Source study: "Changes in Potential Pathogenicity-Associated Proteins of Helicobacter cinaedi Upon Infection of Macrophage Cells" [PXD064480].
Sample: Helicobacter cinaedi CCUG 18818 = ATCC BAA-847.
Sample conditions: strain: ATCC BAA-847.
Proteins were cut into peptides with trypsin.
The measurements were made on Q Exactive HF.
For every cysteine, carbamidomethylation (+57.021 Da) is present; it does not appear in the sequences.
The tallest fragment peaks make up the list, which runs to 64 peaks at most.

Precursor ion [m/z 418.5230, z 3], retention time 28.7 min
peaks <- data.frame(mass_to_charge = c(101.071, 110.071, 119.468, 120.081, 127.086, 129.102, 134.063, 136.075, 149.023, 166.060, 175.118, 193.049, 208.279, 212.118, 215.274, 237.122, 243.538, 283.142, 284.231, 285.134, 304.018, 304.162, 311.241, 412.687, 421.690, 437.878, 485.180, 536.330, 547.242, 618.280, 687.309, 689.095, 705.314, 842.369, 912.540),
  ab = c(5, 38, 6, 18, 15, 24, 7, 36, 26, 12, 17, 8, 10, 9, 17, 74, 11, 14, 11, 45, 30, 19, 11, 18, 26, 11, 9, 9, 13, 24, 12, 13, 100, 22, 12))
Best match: TYFHSANEER
Assignment confidence: 99%
Other candidates: n/a
Modifications: none
Chemical formula: C54H76N16O19
Calculated monoisotopic mass: 1252.5473 Da
Precursor mass error: -0.1 ppm
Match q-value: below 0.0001
From protein: Protein translocase subunit SecE (secE, A0AAI8QHQ0)
Protein positions: 7-16
Organism: Helicobacter cinaedi
Order not shown by the fragments: T1-F3, N7-E8
Peak identities: 175.12 -> y1, 304.16 -> y2, 547.24 -> y4, 618.28 -> y5, 705.31 -> y6, 842.37 -> y7, 421.69 -> y7++, 687.31 -> y6-H2O, 412.69 -> y7-H2O++, 237.12 -> a2, 285.13 -> internal FH, 110.07 -> immonium H, 120.08 -> immonium F, 136.08 -> immonium Y